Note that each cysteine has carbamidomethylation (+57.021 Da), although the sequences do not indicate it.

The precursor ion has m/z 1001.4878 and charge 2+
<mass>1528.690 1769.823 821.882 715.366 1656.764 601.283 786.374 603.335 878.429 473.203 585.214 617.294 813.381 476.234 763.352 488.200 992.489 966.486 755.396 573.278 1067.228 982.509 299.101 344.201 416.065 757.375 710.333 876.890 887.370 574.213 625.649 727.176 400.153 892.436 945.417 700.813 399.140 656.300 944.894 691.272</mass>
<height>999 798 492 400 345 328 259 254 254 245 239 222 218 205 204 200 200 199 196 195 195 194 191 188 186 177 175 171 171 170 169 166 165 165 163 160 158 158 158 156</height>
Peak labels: 603.34 = y5, 488.20 = b5, 601.28 = b6 +L, 1528.69 = b13, 1769.82 = b15 +LQ, 892.44 = y15-H2O^2+, 992.49 = precursor-H2O^2+
Candidate peptides:
1) AEAESLYQSKYEELQIT: 60%

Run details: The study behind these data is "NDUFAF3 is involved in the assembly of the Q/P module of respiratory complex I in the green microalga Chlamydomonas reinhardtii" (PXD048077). Sampled organism(s): Chlamydomonas reinhardtii. Sample details: material: purified mitochondria; extract: immunoprecipitation eluate. Proteins were cut into peptides with trypsin. Instrument of acquisition: Q Exactive.